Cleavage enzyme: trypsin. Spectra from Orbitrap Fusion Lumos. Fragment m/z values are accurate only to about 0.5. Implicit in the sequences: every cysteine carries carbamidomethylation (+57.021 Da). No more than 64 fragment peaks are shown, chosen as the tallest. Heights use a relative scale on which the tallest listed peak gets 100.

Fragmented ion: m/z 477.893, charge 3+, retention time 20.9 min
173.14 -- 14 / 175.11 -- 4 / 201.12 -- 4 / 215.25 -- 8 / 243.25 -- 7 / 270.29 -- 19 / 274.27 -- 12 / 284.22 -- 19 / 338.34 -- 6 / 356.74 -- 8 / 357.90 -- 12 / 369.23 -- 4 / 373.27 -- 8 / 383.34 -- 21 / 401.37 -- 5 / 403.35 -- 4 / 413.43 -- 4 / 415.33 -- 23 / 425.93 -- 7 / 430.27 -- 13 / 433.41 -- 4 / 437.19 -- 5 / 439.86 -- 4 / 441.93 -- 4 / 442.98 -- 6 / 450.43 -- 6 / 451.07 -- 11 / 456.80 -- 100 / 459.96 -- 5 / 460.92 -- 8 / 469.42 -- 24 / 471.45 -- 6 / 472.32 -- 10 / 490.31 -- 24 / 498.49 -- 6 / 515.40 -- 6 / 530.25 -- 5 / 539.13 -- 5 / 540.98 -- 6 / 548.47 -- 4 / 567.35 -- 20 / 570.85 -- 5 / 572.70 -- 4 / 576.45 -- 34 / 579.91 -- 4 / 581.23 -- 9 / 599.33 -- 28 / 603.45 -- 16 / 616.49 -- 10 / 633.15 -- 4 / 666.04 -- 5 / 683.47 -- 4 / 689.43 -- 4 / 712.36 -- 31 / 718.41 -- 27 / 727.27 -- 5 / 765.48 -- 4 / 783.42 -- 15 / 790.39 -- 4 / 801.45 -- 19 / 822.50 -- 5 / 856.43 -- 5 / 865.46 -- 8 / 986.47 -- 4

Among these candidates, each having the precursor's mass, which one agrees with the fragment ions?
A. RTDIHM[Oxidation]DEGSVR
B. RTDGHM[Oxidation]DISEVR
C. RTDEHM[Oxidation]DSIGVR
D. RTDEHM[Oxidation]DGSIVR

RTDGHM[Oxidation]DISEVR, candidate B.

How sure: high, 99%
Identified fragments: 718.41 is y6, 490.31 is y4, 415.33 is b7^2, 567.35 is b5, 284.22 is b5^2, 603.45 is y5, 430.27 is b4, 357.90 is b6^2, 274.27 is y2, 373.27 is b3, 865.46 is y7, 515.40 is b9^2, 530.25 is y9^2, 579.91 is b10^2, 433.41 is y7^2, 403.35 is y3, 175.11 is y1